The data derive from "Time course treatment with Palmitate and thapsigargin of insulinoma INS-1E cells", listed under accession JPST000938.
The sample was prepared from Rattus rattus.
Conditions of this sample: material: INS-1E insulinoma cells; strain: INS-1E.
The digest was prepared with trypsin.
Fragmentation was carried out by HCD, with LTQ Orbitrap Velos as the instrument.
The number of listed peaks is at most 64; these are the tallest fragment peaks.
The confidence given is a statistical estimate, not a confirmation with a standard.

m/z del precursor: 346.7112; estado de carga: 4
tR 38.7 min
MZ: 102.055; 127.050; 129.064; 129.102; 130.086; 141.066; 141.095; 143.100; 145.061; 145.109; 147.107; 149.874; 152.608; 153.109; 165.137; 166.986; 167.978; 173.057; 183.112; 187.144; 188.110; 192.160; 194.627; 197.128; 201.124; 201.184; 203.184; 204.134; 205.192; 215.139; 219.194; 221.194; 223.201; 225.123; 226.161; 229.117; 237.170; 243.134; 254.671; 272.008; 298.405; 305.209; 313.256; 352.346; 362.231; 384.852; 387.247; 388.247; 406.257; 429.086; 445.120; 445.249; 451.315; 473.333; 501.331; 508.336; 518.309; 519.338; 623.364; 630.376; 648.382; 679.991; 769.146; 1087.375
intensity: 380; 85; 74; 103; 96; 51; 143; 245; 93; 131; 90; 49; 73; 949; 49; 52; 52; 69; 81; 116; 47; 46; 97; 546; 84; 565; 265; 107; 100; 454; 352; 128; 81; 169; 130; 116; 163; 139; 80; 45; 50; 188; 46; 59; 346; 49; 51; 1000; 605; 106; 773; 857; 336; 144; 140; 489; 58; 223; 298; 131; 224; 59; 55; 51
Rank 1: (itraq8)-TIELDGK(itraq8)
Est. probability: 80%
Other contenders: (itraq8)-TLEIDGK(itraq8) - 20%
Mass alone cannot separate the I and L versions.
Neutral mass: 1382.816 Da
Peak assignments for the first candidate: 102.055: imm. E | 226.161: y1++ | 254.671: y2++ | 305.209: tag ion | 406.257: b1+ | 451.315: y1+ | 501.331: b2-H2O+ | 508.336: y2+ | 519.338: b2+ | 623.364: y3+ | 630.376: b3-H2O+ | 648.382: b3+